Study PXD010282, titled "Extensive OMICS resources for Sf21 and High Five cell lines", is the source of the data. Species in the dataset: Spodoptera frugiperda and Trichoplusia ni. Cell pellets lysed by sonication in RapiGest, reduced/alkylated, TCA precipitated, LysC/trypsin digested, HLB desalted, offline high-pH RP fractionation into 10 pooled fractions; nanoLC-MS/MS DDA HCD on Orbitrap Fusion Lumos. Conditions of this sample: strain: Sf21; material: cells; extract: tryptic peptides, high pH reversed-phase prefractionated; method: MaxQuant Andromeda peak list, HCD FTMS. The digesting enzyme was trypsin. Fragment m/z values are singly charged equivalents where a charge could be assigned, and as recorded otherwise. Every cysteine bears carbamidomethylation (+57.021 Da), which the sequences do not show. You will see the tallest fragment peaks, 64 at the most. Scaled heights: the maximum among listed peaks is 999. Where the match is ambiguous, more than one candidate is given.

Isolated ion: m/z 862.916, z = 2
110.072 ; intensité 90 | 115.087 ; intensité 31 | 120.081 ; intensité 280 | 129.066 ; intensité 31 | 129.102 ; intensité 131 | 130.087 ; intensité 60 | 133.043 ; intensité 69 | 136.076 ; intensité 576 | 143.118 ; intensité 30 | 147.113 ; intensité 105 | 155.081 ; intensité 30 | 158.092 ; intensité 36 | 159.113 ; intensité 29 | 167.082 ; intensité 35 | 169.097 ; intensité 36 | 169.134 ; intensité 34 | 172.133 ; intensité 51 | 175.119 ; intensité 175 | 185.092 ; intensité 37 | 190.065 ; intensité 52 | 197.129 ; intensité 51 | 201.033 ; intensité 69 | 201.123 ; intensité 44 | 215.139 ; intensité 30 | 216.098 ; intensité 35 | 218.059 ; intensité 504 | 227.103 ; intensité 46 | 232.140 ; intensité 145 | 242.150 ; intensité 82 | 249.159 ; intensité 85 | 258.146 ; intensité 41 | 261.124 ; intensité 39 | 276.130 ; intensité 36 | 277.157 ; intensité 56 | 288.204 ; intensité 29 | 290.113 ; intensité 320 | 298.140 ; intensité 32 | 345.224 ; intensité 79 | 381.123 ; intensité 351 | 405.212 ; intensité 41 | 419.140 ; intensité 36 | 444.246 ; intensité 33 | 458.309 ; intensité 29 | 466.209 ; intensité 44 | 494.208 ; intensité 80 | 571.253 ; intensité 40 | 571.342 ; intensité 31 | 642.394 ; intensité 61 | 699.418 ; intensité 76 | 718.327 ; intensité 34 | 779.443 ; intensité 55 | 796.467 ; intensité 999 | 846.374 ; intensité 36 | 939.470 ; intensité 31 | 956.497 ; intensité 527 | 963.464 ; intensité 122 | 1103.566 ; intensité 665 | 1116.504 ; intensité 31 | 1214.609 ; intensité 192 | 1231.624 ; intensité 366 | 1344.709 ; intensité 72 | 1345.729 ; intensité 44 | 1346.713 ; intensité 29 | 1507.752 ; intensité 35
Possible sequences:
1. GCYLQFCPGPSLLGR [0.99]
PTMs: only the fixed ones
Formula: C76H117N21O21S2
Bonds covered: 12 of 14
Peak assignments: y8 (796.467), y10 (1103.566), imm(Y) (136.076), y9 (956.497), b2 (218.059), y11 (1231.624), b3 (381.123), imm(F) (120.081), y11-NH3 (1214.609), y1 (175.119), y2 (232.140), int. YL-CO (249.159), int. LQ (242.150), b4 (494.208), y3 (345.224), y7 (699.418), y12 (1344.709), imm(C(cam)) (133.043), y6 (642.394), int. YL (277.157), y8-NH3 (779.443), a2 (190.065), int. SL (201.123), a4 (466.209), int. YLQ (405.212), int. PS (185.092), y1-NH3 (158.092), int. PS-H2O (167.082), y9-NH3 (939.470), int. PG (155.081), y4 (458.309)